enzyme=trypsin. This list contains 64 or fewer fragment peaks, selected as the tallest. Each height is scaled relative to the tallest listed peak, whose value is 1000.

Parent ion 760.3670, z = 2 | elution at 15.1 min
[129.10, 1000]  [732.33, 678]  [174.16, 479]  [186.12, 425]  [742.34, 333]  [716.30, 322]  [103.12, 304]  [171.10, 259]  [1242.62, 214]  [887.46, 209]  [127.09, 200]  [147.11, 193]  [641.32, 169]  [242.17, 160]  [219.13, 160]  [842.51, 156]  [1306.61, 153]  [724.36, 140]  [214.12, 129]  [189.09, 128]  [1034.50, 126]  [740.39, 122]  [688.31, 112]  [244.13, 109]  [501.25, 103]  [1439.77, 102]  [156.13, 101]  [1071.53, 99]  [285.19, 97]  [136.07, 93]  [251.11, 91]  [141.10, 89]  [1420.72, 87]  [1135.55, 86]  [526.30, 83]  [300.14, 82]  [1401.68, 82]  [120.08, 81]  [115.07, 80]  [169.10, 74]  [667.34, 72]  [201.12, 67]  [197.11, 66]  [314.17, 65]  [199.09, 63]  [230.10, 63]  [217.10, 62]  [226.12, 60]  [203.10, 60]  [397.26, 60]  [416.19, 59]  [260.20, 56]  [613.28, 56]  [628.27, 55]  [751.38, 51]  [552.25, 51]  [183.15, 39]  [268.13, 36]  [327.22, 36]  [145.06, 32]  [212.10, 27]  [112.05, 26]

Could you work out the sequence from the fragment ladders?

The precursor ion at m/z 760.3670 carries charge 2+, so its neutral mass is 1518.719 Da.

y series, read from the C-terminus, beginning at water plus a proton (19.018):
y1 147.11: +128.09 = K
y2 260.20: +113.09 = L/I
y3 397.26: +137.06 = H
y4 526.30: +129.04 = E
y5 641.32: +115.02 = D
y6 740.39: +99.07 = V
y7 887.46: +147.07 = F
y8 1034.50: +147.04 = M(+15.99)
y9 1135.55: +101.05 = T
y11 1306.61: +171.06 = possibly G + N (order not shown)
From the last y ion up to MH+: 213.12 = possibly G + R, or N + V (order not shown)

Partial sequence: <213.12><171.06>TM[Oxidation]FVDEHLK. Mass does not tell L from I, so L stands for either.

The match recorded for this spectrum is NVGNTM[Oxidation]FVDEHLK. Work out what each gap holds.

213.12: NV, 213.111 by calculation
171.06: GN, 171.064 by calculation
The peptide's calculated mass is 1518.714 Da.

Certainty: secure, 99%
Peak annotations:
m/z 120.08: imm(F)
m/z 129.10: y1-H2O
m/z 147.11: y1
m/z 186.12: a2
m/z 214.12: b2
m/z 260.20: y2
m/z 397.26: y3
m/z 526.30: y4
m/z 641.32: y5
m/z 740.39: y6
m/z 887.46: y7
m/z 1034.50: y8
m/z 1135.55: y9
m/z 1306.61: y11